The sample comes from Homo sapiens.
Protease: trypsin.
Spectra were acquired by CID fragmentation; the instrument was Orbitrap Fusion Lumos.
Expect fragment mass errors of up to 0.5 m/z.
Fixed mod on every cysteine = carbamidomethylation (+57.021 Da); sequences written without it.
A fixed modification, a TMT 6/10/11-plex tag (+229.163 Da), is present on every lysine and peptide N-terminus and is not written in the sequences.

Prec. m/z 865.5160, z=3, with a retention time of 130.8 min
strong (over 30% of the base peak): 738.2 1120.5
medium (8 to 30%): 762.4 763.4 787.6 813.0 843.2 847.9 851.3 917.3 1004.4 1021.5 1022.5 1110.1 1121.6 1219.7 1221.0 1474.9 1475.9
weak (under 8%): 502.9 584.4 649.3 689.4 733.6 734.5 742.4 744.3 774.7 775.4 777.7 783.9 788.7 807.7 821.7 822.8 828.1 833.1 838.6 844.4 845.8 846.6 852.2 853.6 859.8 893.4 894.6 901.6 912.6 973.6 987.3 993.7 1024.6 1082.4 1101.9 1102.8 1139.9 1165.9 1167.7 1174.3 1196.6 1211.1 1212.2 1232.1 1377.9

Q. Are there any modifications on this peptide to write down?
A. Negative.

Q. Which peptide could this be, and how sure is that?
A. FTGNIMQVPPLYSALKK, near certain, 99%

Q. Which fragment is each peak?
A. 738.2 = y9++; 1120.5 = b8; 851.3 = y11++; 762.4 = b5; 1021.5 = b7; 1474.9 = y9; 1121.6 = b8 isotope; 1022.5 = b7 isotope; 1475.9 = y9 isotope; 763.4 = b5 isotope; 787.6 = y10++; 917.3 = y12++; 1004.4 = b7-NH3; 1110.1 = b16++ or y16++; 846.6 = y3; 649.3 = b4; 893.4 = b6; 733.6 = y2; 689.4 = y8++; 1377.9 = y8; 1167.7 = y6; 584.4 = y6++; 973.6 = y13++